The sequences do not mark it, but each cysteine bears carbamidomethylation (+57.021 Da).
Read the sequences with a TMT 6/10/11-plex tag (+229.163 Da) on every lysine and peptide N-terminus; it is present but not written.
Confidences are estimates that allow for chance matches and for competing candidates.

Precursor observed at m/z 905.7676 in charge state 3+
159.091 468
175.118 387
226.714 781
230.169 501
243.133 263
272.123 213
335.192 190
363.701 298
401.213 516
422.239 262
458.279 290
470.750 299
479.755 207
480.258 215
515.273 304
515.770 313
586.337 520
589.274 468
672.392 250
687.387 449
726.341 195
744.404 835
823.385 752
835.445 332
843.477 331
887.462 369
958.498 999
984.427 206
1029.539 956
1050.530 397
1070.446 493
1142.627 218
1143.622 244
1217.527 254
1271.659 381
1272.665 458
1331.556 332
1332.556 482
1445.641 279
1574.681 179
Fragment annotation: [(175.118, "y(1) +R"), (401.213, "y(3) +PE"), (589.274, "y(5) +GM"), (726.341, "y(6) +H"), (823.385, "y(7) +P"), (1070.446, "y(9) +SC"), (1217.527, "y(10) +F"), (1331.556, "y(11) +N"), (458.279, "b(2) +VE"), (586.337, "b(3) +Q"), (687.387, "b(4) +T"), (744.404, "b(5) +G"), (843.477, "b(6) +V"), (958.498, "b(7) +D"), (1029.539, "b(8) +A"), (1142.627, "b(9) +L"), (1271.659, "b(10) +E"), (243.133, "int. LE"), (272.123, "int. GVD"), (230.169, "tag ion"), (1143.622, "b(9)+i"), (1272.665, "b(10)+i"), (1332.556, "y(11)+i")]
What it could be:
1) VEQTGVDALEINFSCPHGMPER 0.99
Modifications: only the fixed ones; Monoisotopic mass: 2714.2995 Da; Error: -6.8 ppm; Share of listed intensity explained: 66%; Cleavages seen: 17 of 21; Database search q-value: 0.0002; Residues whose order the peaks leave open: V1-E2, S14-C15, G18-M19, P20-E21

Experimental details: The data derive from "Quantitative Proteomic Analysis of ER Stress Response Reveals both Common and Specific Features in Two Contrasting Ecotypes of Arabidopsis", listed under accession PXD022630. The sample was sourced from Arabidopsis thaliana. The study compares the proteome response to endoplasmic reticulum stress, induced by tunicamycin, in seedlings of two Arabidopsis ecotypes (Col and Ler) differing in stress sensitivity, with a bzip28 bzip60 double mutant in the Col background as a further control. Untreated and treated seedlings were analysed in three biological replicates using TMT isobaric labelling, so each run holds a mix of conditions. Conditions of this sample: material: whole seedlings. Proteins were digested with trypsin. The measurements used Q Exactive as the mass spectrometer and HCD for fragmentation.